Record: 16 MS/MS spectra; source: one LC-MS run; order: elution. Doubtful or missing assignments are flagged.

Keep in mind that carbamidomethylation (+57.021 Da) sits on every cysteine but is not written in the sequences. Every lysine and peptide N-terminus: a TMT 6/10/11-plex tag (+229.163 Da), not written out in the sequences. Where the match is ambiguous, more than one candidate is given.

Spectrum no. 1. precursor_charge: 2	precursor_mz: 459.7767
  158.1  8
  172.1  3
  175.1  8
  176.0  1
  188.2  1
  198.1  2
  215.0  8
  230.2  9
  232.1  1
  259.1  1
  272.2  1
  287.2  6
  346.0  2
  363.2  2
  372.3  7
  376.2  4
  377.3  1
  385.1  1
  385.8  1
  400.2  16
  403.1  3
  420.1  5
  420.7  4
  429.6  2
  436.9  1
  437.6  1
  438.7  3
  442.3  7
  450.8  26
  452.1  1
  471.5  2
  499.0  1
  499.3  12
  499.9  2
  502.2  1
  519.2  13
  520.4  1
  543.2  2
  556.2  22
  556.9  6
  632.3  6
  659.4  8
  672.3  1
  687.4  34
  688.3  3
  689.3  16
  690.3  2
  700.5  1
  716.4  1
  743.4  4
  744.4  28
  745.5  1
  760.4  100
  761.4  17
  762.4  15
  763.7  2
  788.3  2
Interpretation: GIVGMGR
Est. probability: 99%
Not ruled out: -
Bond coverage: 6 of 6; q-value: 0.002; Protein: Glyoxylate/hydroxypyruvate reductase B (tkrA, P58220); Measured neutral mass: 917.539 Da
Marked peaks: 158.1 -> y(1)-17; 175.1 -> y(1); 287.2 -> b(1); 372.3 -> a(2); 400.2 -> b(2); 403.1 -> y(4)-17; 420.1 -> y(4); 450.8 -> p-18^2; 499.3 -> b(3); 519.2 -> y(5); 520.4 -> y(5) iso1; 556.2 -> b(4); 632.3 -> y(6); 687.4 -> b(5); 688.3 -> b(5) iso1; 744.4 -> b(6); 745.5 -> b(6) iso1

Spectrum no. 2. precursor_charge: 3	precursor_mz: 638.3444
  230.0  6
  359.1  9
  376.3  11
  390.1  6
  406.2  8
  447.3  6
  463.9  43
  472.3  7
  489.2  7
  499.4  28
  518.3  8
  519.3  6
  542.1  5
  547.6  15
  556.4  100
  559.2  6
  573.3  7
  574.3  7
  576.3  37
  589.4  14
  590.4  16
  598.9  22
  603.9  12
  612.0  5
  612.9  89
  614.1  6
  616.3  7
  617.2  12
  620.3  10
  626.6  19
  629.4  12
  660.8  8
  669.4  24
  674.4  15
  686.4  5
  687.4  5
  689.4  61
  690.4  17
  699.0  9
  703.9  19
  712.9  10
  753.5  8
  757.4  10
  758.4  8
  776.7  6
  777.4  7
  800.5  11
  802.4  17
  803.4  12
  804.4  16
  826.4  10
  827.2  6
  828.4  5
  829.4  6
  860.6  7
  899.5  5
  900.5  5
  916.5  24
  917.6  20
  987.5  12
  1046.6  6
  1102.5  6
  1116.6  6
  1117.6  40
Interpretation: VVMDHDANIISVSQR
Est. probability: 99%
Not ruled out: -
Bond coverage: 9 of 14; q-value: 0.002; Protein: Glycerol kinase (glpK, P0A6F4); Measured neutral mass: 1912.011 Da
Marked peaks: 390.1 -> y(3); 406.2 -> b(5)^2; 463.9 -> b(6)^2; 472.3 -> y(4)-17; 489.2 -> y(4); 499.4 -> b(7)^2; 556.4 -> b(8)^2; 576.3 -> y(5); 603.9 -> b(9)-18^2; 612.9 -> b(9)^2; 620.3 -> y(11)^2; 674.4 -> b(4); 689.4 -> y(6); 690.4 -> y(6) iso1; 703.9 -> b(11)-18^2; 712.9 -> b(11)^2; 753.5 -> b(12)-18^2; 802.4 -> y(7); 916.5 -> y(8); 987.5 -> y(9); 1102.5 -> y(10)

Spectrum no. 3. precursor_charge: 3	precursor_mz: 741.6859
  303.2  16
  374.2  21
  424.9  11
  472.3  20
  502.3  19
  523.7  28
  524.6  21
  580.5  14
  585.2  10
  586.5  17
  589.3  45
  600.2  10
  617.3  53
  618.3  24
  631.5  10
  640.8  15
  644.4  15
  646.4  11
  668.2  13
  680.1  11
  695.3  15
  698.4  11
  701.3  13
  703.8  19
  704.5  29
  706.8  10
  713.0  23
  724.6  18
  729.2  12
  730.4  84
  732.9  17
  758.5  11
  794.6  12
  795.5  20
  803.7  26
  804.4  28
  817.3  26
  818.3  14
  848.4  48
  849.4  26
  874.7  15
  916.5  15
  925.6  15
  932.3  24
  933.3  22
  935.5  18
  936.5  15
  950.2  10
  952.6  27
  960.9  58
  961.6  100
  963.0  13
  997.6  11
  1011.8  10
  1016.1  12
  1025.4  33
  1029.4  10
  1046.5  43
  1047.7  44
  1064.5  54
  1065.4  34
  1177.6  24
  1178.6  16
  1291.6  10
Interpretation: EIGN(deam)GFSELNDAEDQAQR
Est. probability: 95%
Not ruled out: -
Bond coverage: 13 of 17; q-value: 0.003; Protein: Lysine--tRNA ligase (lysS, Q8XD57); Measured neutral mass: 2222.036 Da
Marked peaks: 303.2 -> y(2); 374.2 -> y(3); 472.3 -> b(2); 502.3 -> y(4); 523.7 -> y(9)^2; 580.5 -> y(10)^2 or b(9)-18^2; 589.3 -> b(9)^2; 600.2 -> y(5)-17; 617.3 -> y(5); 618.3 -> y(5) iso1; 646.4 -> b(10)^2; 701.3 -> b(5); 703.8 -> b(11)^2; 729.2 -> y(6)-17; 730.4 -> b(12)-18^2; 804.4 -> b(13)^2; 817.3 -> y(7); 818.3 -> y(7) iso1; 848.4 -> b(6); 849.4 -> b(6) iso1; 916.5 -> b(15)-18^2; 925.6 -> b(15)^2; 932.3 -> y(8); 935.5 -> b(7); 960.9 -> b(16)^2; 1016.1 -> b(17)-18^2; 1025.4 -> b(17)^2; 1029.4 -> y(9)-17; 1046.5 -> y(9) or b(8)-18; 1064.5 -> b(8); 1065.4 -> b(8) iso1; 1177.6 -> b(9); 1178.6 -> b(9) iso1; 1291.6 -> b(10)

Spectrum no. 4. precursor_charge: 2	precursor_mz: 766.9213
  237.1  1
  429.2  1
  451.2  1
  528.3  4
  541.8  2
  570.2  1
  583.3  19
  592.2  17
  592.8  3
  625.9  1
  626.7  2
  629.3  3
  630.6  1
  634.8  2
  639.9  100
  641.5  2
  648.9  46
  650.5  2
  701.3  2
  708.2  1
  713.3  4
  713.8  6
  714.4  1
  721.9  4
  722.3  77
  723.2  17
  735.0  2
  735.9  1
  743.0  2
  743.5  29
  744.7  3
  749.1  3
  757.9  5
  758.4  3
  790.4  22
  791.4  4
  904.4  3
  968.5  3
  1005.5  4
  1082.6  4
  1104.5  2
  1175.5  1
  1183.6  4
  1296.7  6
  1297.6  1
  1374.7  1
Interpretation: QAVTNPQNTLFA
Est. probability: 99%
Not ruled out: -
Bond coverage: 8 of 11; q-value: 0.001; Protein: Chaperone protein DnaK (dnaK, P0A6Z0); Measured neutral mass: 1531.828 Da
Marked peaks: 237.1 -> y(2); 429.2 -> b(2); 451.2 -> y(4); 528.3 -> b(3); 629.3 -> b(4); 743.5 -> b(5); 757.9 -> p-18^2; 790.4 -> y(7); 791.4 -> y(7) iso1; 904.4 -> y(8); 968.5 -> b(7); 1005.5 -> y(9); 1082.6 -> b(8); 1183.6 -> b(9); 1296.7 -> b(10); 1297.6 -> b(10) iso1

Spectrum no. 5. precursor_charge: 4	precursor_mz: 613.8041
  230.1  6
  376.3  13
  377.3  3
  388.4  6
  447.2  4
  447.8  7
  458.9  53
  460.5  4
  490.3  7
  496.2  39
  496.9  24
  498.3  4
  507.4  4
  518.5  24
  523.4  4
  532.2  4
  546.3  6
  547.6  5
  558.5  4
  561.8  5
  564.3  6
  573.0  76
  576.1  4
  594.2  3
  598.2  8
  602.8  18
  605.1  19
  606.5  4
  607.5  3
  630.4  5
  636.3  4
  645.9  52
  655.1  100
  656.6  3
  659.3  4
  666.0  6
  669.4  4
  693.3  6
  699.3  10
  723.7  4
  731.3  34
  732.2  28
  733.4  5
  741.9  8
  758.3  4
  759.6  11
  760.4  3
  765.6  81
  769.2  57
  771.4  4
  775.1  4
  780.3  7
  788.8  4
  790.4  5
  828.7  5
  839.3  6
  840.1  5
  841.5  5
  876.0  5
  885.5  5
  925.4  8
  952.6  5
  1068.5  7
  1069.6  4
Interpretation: YRPETDMADLDNFDAAK plus a sodium ion in place of a proton (+21.982 Da), site not determined
Est. probability: 90%
Not ruled out: -
Protein: Lysine--tRNA ligase, heat inducible (lysU, P0A8N6); Measured neutral mass: 2451.187 Da
Marked peaks: 376.3 -> y(1); 377.3 -> y(1) iso1; 447.2 -> y(2); 496.2 -> b(6)^2; 518.5 -> y(3); 573.0 -> y(8)^2; 630.4 -> y(9)^2; 645.9 -> b(9)-18^2; 655.1 -> b(9)^2; 666.0 -> y(10)^2; 731.3 -> y(11)^2; 758.3 -> b(4)-17; 788.8 -> y(12)^2; 839.3 -> y(13)^2; 952.6 -> y(15)^2

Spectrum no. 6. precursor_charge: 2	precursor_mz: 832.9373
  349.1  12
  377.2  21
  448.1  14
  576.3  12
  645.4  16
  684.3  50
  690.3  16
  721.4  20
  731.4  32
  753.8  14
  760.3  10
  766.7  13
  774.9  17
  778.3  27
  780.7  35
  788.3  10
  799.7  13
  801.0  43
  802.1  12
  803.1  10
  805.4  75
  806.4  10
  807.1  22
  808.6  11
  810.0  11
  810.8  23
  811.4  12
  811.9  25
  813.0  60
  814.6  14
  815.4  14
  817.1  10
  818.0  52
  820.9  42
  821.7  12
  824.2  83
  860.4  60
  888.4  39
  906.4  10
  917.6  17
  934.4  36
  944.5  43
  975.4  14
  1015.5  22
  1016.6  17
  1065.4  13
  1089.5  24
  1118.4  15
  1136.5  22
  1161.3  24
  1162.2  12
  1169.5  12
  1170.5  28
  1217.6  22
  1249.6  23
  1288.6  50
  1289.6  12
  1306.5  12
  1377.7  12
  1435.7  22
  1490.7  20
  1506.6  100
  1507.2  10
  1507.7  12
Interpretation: FAQNDEMALGALR
Est. probability: 99%
Not ruled out: -
Bond coverage: 12 of 12; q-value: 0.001; Protein: Ribose import binding protein RbsB (rbsB, P02925); Measured neutral mass: 1663.860 Da
Marked peaks: 349.1 -> a(1); 377.2 -> b(1); 448.1 -> b(2); 576.3 -> b(3); 690.3 -> b(4); 731.4 -> y(7); 788.3 -> b(5)-17; 805.4 -> b(5); 806.4 -> b(5) iso1; 824.2 -> p-18^2; 860.4 -> y(8); 934.4 -> b(6); 975.4 -> y(9); 1065.4 -> b(7); 1089.5 -> y(10); 1118.4 -> b(8)-18; 1136.5 -> b(8); 1217.6 -> y(11); 1249.6 -> b(9); 1288.6 -> y(12); 1306.5 -> b(10); 1377.7 -> b(11); 1490.7 -> b(12)

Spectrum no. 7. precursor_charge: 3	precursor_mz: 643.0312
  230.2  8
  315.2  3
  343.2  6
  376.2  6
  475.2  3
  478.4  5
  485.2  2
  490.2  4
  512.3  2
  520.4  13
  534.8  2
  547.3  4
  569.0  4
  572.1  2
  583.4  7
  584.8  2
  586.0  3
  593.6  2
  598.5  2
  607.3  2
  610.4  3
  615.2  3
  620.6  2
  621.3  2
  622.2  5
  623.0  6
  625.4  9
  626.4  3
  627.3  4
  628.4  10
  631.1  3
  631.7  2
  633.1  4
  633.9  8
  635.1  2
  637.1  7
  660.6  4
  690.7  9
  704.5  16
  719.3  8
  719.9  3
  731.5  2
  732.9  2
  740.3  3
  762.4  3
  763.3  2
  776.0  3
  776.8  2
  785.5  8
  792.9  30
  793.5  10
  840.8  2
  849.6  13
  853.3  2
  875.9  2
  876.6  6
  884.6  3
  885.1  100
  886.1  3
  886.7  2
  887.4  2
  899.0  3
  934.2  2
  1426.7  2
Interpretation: no confident match
Measured neutral mass: 1926.072 Da

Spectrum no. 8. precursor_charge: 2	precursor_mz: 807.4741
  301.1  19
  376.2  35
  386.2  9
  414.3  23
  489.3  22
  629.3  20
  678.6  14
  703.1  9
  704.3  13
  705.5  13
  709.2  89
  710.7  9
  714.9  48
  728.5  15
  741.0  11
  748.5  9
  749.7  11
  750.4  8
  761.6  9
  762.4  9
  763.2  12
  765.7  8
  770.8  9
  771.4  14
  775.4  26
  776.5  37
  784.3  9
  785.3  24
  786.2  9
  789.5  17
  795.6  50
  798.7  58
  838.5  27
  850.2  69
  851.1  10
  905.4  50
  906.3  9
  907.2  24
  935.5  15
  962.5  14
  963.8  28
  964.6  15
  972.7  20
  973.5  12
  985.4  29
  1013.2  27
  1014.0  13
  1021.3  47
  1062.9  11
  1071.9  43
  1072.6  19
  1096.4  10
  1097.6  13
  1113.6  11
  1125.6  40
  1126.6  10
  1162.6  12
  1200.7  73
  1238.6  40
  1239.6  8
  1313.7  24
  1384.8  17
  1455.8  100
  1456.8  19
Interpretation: AISQFEGYIK
Est. probability: 99%
Not ruled out: -
Bond coverage: 9 of 9; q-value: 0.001; Protein: Lon protease (lon, P0A9M0); Measured neutral mass: 1612.934 Da
Marked peaks: 301.1 -> b(1); 376.2 -> y(1); 386.2 -> a(2); 414.3 -> b(2); 489.3 -> y(2); 629.3 -> b(4); 709.2 -> y(4); 776.5 -> b(5); 798.7 -> p-18^2; 838.5 -> y(5); 905.4 -> b(6); 906.3 -> b(6) iso1; 962.5 -> b(7); 985.4 -> y(6); 1097.6 -> a(8); 1113.6 -> y(7); 1125.6 -> b(8); 1126.6 -> b(8) iso1; 1200.7 -> y(8); 1238.6 -> b(9); 1239.6 -> b(9) iso1; 1313.7 -> y(9)

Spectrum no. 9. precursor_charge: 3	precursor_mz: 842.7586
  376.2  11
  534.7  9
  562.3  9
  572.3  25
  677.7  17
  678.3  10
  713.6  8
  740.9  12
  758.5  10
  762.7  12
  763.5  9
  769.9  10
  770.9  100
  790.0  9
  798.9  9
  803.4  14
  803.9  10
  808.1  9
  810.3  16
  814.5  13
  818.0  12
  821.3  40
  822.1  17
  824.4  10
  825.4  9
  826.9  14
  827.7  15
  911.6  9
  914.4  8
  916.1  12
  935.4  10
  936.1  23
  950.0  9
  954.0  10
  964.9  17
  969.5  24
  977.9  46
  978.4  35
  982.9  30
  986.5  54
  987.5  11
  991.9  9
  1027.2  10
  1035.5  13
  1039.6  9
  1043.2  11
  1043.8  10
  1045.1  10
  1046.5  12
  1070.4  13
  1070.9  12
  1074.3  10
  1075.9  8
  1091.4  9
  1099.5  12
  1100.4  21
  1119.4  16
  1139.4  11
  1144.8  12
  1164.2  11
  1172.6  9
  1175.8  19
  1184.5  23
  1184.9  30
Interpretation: NIDWLDGEGNDQVQESVK, carrying a sodium ion in place of a proton (+21.982 Da) at an undetermined site
Est. probability: 90%
Not ruled out: -
Protein: Respiratory nitrate reductase 1 alpha chain (narG, P09152); Measured neutral mass: 2525.254 Da
Marked peaks: 376.2 -> y(1); 562.3 -> y(3); 572.3 -> b(3); 758.5 -> b(4); 770.9 -> y(12)^2; 977.9 -> y(15)^2; 982.9 -> b(15)^2; 986.5 -> b(6); 987.5 -> b(6) iso1; 1035.5 -> y(16)^2; 1075.9 -> b(17)^2; 1172.6 -> b(8)

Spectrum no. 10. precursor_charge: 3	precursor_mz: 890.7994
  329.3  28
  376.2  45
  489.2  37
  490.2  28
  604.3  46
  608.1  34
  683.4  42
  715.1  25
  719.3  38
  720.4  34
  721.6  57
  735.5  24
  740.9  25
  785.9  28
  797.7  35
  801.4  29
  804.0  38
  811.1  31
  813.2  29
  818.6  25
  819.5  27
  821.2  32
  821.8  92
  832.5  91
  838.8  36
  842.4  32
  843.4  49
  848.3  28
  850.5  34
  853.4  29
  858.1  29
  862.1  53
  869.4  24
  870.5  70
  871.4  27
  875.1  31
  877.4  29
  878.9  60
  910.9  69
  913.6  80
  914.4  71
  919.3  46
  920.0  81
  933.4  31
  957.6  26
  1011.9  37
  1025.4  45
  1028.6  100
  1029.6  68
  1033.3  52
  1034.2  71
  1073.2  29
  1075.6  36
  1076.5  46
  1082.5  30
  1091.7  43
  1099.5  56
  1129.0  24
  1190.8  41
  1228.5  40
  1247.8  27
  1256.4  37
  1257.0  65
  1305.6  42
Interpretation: VLESAIAN(deam)AEHNDGADIDDLK selected as M+1
Est. probability: 90%
Not ruled out: -
Bond coverage: 13 of 20; Protein: Large ribosomal subunit protein uL22 (rplV, P61177); Measured neutral mass: 2669.376 Da (M+1 peak)
Marked peaks: 329.3 -> b(1); 376.2 -> y(1); 604.3 -> y(3); 683.4 -> b(11)^2; 719.3 -> y(4); 721.6 -> y(11)^2; 785.9 -> y(12)^2; 797.7 -> b(13)^2; 821.8 -> y(13)^2; 832.5 -> y(5); 842.4 -> b(6); 862.1 -> b(15)^2; 878.9 -> y(14)^2; 913.6 -> b(7); 919.3 -> b(16)^2; 1028.6 -> b(8); 1029.6 -> b(8) iso1; 1033.3 -> b(18)^2; 1075.6 -> y(8); 1099.5 -> b(9); 1228.5 -> b(10)

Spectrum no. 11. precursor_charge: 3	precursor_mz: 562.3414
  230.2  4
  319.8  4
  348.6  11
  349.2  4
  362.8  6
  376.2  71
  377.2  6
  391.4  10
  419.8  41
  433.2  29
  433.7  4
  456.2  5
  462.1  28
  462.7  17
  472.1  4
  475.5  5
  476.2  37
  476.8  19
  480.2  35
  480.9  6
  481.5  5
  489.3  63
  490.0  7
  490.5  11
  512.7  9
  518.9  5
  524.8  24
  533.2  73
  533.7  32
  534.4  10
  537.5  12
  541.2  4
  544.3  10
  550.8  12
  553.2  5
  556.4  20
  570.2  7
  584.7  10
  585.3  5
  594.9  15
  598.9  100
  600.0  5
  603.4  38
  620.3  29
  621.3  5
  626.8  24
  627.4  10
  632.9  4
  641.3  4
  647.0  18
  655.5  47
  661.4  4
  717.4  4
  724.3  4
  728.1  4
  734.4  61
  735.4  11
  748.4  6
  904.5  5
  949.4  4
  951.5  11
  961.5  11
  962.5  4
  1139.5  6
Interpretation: LHPFGGINMIK
Est. probability: 99%
Not ruled out: -
Bond coverage: 8 of 10; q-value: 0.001; Protein: PFL-like enzyme TdcE (tdcE, P42632); Measured neutral mass: 1684.002 Da
Marked peaks: 362.8 -> b(4)^2; 376.2 -> y(1); 377.2 -> y(1) iso1; 391.4 -> b(5)^2; 419.8 -> b(6)^2; 476.2 -> b(7)^2; 480.2 -> b(2); 481.5 -> y(7)^2; 489.3 -> y(2); 524.8 -> b(8)-17^2 or b(8)-18^2; 533.2 -> b(8)^2; 556.4 -> p-18^3; 598.9 -> b(9)^2; 603.4 -> y(9)^2; 620.3 -> y(3); 621.3 -> y(3) iso1; 655.5 -> b(10)^2; 717.4 -> y(4)-17; 724.3 -> b(4); 734.4 -> y(4); 735.4 -> y(4) iso1; 904.5 -> y(6); 951.5 -> b(7); 961.5 -> y(7); 962.5 -> y(7) iso1

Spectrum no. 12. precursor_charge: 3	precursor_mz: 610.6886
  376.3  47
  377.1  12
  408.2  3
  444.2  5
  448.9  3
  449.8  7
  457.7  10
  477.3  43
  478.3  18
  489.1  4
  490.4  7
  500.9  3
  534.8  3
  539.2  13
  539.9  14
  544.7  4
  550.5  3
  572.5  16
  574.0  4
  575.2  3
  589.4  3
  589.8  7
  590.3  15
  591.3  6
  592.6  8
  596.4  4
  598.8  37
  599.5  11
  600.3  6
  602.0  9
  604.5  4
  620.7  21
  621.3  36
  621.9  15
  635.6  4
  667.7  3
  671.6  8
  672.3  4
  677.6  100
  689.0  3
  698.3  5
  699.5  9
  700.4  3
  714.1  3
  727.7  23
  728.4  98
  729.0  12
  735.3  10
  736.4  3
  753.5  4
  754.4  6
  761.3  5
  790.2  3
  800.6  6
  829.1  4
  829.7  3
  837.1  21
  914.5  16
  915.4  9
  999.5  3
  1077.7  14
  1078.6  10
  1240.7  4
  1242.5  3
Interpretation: LQQVTDYYLTK
Est. probability: 99%
Not ruled out: -
Bond coverage: 7 of 10; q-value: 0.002; Protein: Multidrug resistance protein MdtF (mdtF, Q8X3J5); Measured neutral mass: 1829.044 Da
Marked peaks: 376.3 -> y(1); 377.1 -> y(1) iso1; 457.7 -> b(6)^2; 477.3 -> y(2); 478.3 -> y(2) iso1; 539.2 -> b(7)^2; 572.5 -> y(3)-18; 590.3 -> y(3); 591.3 -> y(3) iso1; 599.5 -> b(3); 621.3 -> b(8)^2; 671.6 -> y(9)-18^2; 677.6 -> b(9)^2; 698.3 -> b(4); 728.4 -> b(10)^2; 735.3 -> y(10)-18^2 or y(4)-18; 753.5 -> y(4); 914.5 -> b(6); 915.4 -> b(6) iso1; 1077.7 -> b(7); 1078.6 -> b(7) iso1; 1240.7 -> b(8)

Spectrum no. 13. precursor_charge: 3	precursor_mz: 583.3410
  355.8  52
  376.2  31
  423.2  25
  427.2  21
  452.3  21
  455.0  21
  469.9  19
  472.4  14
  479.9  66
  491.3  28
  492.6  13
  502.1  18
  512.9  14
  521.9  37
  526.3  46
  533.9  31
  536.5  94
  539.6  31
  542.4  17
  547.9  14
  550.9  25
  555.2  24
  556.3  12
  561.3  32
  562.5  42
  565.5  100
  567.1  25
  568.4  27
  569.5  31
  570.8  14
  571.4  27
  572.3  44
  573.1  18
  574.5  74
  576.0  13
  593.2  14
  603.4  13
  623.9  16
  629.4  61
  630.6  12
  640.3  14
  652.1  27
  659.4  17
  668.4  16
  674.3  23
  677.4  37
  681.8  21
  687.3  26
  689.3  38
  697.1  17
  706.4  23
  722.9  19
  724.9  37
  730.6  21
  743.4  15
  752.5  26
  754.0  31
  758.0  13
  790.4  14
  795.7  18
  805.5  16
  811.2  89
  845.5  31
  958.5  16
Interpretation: MALGSGVIIDADK
Est. probability: 99%
Not ruled out: -
Bond coverage: 7 of 12; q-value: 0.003; Protein: Periplasmic serine endoprotease DegP (degP, P0C0V1); Measured neutral mass: 1747.001 Da
Marked peaks: 376.2 -> y(1); 423.2 -> b(7)^2; 452.3 -> y(6)^2; 479.9 -> b(8)^2; 491.3 -> y(2); 536.5 -> b(9)^2; 562.5 -> y(3); 629.4 -> b(11)^2; 659.4 -> y(4)-18 or y(11)^2; 677.4 -> y(4); 689.3 -> b(5); 790.4 -> y(5); 845.5 -> b(7); 958.5 -> b(8)

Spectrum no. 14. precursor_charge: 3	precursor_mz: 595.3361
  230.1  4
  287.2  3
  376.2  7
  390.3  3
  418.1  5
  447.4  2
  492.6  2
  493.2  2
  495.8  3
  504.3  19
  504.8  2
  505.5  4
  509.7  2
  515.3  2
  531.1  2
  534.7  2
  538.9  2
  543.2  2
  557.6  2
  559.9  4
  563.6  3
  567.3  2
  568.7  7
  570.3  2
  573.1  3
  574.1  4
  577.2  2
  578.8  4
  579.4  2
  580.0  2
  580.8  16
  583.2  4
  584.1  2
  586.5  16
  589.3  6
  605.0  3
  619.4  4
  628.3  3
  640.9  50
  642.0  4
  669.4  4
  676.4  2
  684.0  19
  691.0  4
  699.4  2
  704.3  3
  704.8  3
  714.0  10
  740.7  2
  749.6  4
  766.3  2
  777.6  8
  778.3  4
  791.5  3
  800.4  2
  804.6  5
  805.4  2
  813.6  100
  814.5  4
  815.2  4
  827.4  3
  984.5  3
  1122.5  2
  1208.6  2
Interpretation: GMPIATPVFDGAK plus a sodium ion in place of a proton (+21.982 Da), site not determined
Est. probability: 90%
Not ruled out: -
Protein: DNA-directed RNA polymerase subunit beta (rpoB, P0A8V4); Measured neutral mass: 1782.986 Da
Marked peaks: 287.2 -> b(1); 376.2 -> y(1); 390.3 -> a(2); 418.1 -> b(2); 492.6 -> y(7)^2; 504.3 -> y(3); 515.3 -> b(3); 578.8 -> y(9)^2; 628.3 -> b(4); 640.9 -> b(10)^2; 669.4 -> b(11)^2; 684.0 -> y(11)^2; 699.4 -> b(5); 704.8 -> b(12)^2; 749.6 -> y(12)^2; 800.4 -> b(6); 984.5 -> y(7)

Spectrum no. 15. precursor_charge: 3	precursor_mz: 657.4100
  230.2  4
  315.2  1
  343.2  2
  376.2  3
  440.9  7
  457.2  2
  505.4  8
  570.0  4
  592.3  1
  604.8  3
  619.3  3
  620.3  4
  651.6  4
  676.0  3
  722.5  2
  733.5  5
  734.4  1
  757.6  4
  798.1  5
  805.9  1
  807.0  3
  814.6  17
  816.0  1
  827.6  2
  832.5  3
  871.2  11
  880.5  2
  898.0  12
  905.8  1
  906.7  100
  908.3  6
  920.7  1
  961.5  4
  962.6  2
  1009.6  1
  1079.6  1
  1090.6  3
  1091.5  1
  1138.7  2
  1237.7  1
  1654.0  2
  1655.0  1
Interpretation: INYLVEEFKK
Est. probability: 99%
Not ruled out: -
Bond coverage: 7 of 9; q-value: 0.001; Protein: Chaperone protein DnaK (dnaK, P0A6Z0); Measured neutral mass: 1969.208 Da
Marked peaks: 343.2 -> b(1); 376.2 -> y(1); 440.9 -> y(3)^2; 457.2 -> b(2); 505.4 -> y(4)^2 or y(8)^3; 570.0 -> y(5)^2; 620.3 -> b(3); 651.6 -> p-18^3; 676.0 -> y(7)^2; 757.6 -> y(8)^2; 798.1 -> b(9)^2; 814.6 -> y(9)^2; 832.5 -> b(5); 880.5 -> y(3); 961.5 -> b(6); 962.6 -> b(6) iso1; 1009.6 -> y(4); 1090.6 -> b(7); 1091.5 -> b(7) iso1; 1138.7 -> y(5)

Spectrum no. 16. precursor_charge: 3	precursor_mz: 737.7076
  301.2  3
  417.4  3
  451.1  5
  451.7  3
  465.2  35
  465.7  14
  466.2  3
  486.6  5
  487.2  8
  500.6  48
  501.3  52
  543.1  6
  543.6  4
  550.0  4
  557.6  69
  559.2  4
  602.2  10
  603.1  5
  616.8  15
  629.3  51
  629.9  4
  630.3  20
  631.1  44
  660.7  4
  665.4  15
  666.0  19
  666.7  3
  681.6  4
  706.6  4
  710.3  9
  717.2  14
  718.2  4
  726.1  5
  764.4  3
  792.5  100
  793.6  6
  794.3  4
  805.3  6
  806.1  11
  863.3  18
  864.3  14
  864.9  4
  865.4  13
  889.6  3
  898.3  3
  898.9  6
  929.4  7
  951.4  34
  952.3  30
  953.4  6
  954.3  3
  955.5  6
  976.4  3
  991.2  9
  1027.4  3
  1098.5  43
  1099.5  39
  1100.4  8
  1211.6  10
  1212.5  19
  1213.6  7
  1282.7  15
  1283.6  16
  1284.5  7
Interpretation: LGNDYHALFSFDDALAGR
Est. probability: 99%
Not ruled out: -
Bond coverage: 9 of 17; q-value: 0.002; Protein: Peptidase B (pepB, P58473); Measured neutral mass: 2210.101 Da
Marked peaks: 465.2 -> b(6)^2; 487.2 -> y(5); 500.6 -> b(7)^2; 557.6 -> b(8)^2; 602.2 -> y(6); 603.1 -> y(6) iso1; 629.3 -> b(4); 631.1 -> b(9)^2; 665.4 -> b(10)-18^2; 710.3 -> y(13)^2; 717.2 -> y(7); 718.2 -> y(7) iso1; 764.4 -> a(5); 805.3 -> b(12)^2; 863.3 -> b(13)^2; 929.4 -> b(6); 951.4 -> y(9); 1098.5 -> y(10); 1211.6 -> y(11); 1282.7 -> y(12)

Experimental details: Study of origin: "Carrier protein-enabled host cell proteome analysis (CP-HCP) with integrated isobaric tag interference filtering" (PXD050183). Species of origin: Escherichia coli. Recorded for this sample: strain: DH5-alpha; material: cell lysate digest; medium: LB broth. Digestion: trypsin. Fragmentation by CID; spectra measured on Orbitrap Fusion. Fragment masses are of low resolution, good to about 0.5 m/z.